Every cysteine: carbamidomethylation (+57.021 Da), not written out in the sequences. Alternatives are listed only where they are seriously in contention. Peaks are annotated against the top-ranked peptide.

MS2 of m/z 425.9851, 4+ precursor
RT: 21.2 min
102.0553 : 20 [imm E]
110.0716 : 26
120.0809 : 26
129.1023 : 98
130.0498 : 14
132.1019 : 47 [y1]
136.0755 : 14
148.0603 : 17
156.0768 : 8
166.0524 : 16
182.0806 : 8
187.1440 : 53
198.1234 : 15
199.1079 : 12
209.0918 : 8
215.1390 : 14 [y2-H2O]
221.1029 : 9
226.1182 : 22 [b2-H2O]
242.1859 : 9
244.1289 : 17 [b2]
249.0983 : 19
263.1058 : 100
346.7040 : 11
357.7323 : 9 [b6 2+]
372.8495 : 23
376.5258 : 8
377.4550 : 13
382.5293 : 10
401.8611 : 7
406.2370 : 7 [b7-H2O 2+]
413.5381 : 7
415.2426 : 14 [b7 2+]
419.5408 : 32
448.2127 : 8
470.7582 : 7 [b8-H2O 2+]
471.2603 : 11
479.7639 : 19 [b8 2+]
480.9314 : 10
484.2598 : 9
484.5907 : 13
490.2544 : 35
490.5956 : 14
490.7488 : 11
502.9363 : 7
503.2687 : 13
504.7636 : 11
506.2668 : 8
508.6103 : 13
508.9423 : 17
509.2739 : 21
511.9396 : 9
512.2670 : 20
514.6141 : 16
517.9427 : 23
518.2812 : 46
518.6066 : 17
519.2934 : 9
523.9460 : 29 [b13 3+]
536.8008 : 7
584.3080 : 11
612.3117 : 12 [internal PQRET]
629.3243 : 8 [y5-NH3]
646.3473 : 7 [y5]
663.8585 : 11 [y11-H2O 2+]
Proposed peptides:
#1 N(+0.98)KLKTKDEPQRETL 95%
Modified residues: deamidation on N1
Mass error: +0.5 ppm
Matched intensity: 21%

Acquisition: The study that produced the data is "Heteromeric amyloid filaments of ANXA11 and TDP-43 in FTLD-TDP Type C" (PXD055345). The sample derives from Homo sapiens. Sarkosyl-insoluble filaments were extracted from cortex of individuals with FTLD-TDP Type C and analysed by chymotryptic peptide mass spectrometry. The aim was to identify the proteins that make up the filaments, including ANXA11 together with TDP-43. Runs are STAGE-tip peptide fractions from two individuals. Recorded for this sample: material: prefrontal cortex, sarkosyl-insoluble filament extract; clinical group: FTLD-TDP type C; extract: sarkosyl-insoluble, chymotrypsin digest; fraction: 1. Digestion: chymotrypsin. MS instrument: Q Exactive Plus | fragmentation: HCD.